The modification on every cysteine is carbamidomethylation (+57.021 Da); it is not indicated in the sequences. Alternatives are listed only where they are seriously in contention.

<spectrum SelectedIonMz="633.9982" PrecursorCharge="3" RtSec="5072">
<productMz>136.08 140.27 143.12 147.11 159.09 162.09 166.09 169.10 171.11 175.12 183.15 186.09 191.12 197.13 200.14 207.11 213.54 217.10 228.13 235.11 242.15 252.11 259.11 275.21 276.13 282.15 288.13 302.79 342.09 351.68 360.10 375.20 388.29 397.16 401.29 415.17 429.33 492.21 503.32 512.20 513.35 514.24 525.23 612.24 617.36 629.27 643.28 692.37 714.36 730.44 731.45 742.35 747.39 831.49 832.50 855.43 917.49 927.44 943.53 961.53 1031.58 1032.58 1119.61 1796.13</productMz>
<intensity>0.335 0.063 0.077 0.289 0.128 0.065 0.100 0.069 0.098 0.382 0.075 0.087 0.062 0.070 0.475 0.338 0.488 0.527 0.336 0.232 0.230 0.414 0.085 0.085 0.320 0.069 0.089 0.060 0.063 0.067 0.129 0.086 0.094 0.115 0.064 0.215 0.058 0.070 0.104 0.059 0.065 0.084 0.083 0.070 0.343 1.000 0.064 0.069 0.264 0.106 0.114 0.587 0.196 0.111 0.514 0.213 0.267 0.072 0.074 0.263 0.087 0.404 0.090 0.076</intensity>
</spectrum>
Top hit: HNYVDILQGIEDDLKK
How sure: firm, 99%
Mods: none
Chemical formula: C84H134N22O28
Error: -0.5 ppm
Neutral mass: 1898.973 Da
Ion assignments:
mz,ion
629.27,b5
742.35,b6
252.11,b2
136.08,immonium Y
147.11,y1
917.49,y8
714.36,a6
415.17,b3
855.43,b7
747.39,y6
360.10,internal-EDD
397.16,b3-H2O
503.32,y4
388.29,y3
275.21,y2
514.24,b4
492.21,internal-NYVD
612.24,b5-NH3
342.09,internal-EDD-H2O
Likely co-fragmented peptide: FSAETLSELIR, charge 2, m/z 633.34; its peaks: y1 175.12, b2 235.11, y3 401.29, y5 617.36, y6 730.44, y7 831.49, y9 1031.58

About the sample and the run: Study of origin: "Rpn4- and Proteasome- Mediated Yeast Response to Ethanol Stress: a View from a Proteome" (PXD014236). Species of origin: Saccharomyces cerevisiae. The sample: medium: YPD. The digest was prepared with trypsin. The peptides were measured on Q Exactive HF.